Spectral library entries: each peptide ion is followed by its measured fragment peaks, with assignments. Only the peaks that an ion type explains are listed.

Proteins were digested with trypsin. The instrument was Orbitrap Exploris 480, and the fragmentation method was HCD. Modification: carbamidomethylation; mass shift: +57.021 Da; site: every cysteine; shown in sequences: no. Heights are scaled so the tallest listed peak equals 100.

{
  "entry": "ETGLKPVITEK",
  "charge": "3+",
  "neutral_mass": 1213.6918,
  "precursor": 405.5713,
  "masses": [102.05,129.10,130.09,147.11,203.10,213.09,231.10,258.14,276.16,296.20,314.21,325.22,377.20,383.19,407.75,490.29,492.81,511.29,543.33,589.35,686.41,707.41],
  "heights": [9,100,39,82,7,8,4,8,5,7,6,4,30,4,7,21,11,3,4,4,29,14],
  "assignment": ["a1","y1-H2O","y1-NH3","y1","a2","b2-H2O","b2","y2-H2O","y2","int(VIT-H2O)","int(VIT)","int(KPV)","y3","b4-H2O","y7^2+","y4","y9^2+","b5-H2O","y10^2+","y5","y6","b7-H2O"]
}
Probability: 0.99

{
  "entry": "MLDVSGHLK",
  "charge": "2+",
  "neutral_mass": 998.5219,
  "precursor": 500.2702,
  "masses": [104.05,110.07,129.10,130.09,147.11,201.12,217.14,229.12,245.13,260.20,282.12,360.16,397.26,434.75,454.28,541.31,640.38,737.39,755.40,868.49],
  "heights": [51,11,49,7,14,4,100,4,18,4,4,17,4,5,6,26,22,5,99,32],
  "assignment": ["immonium M","immonium H","y1-H2O","y1-NH3","y1","int(LD-CO)","a2","int(LD)","b2","y2","int(SGH)","b3","y3","y8^2+","y4","y5","y6","y7-H2O","y7","y8"]
}
Probability: 0.99